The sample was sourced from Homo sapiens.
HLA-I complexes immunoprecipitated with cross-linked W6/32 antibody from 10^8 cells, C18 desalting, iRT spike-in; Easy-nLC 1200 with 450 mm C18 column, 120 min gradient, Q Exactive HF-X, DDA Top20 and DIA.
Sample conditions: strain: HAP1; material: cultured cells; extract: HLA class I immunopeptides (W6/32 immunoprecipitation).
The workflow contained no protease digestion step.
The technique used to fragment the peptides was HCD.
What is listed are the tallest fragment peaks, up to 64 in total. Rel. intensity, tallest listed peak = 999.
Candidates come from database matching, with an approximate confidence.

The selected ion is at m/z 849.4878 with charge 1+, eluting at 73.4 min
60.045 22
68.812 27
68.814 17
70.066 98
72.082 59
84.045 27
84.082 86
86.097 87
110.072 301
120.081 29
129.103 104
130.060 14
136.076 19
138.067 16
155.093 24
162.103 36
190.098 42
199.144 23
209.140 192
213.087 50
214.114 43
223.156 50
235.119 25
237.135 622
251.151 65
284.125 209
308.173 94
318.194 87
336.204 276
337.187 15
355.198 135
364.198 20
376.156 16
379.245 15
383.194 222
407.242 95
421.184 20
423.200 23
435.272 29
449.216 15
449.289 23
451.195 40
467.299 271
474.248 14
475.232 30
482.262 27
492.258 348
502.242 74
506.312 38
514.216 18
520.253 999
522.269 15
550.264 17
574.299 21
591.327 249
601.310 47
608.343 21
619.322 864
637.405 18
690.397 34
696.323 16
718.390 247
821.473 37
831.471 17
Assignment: PDAVHVVL [99%]
Chemical formula: C39H64N10O11; Precursor error: +5.8 ppm; Matched intensity: 83%; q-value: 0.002; Organism: Homo sapiens; Measured neutral mass: 848.481 Da
Fragment assignments:
467.299,y4
637.405,y6
213.087,b2
284.125,b3
383.194,b4
520.253,b5
619.322,b6
718.390,b7
449.289,y4-H2O
502.242,b5-H2O
601.310,b6-H2O
355.198,a4
492.258,a5
591.327,a6
690.397,a7
831.471,p-H2O
199.144,int VV
209.140,int VH-CO
237.135,int VH
308.173,int AVH
336.204,int VHV
407.242,int AVHV
423.200,int DAVH
435.272,int VHVV
70.066,imm P
72.082,imm V
86.097,imm L/I
110.072,imm H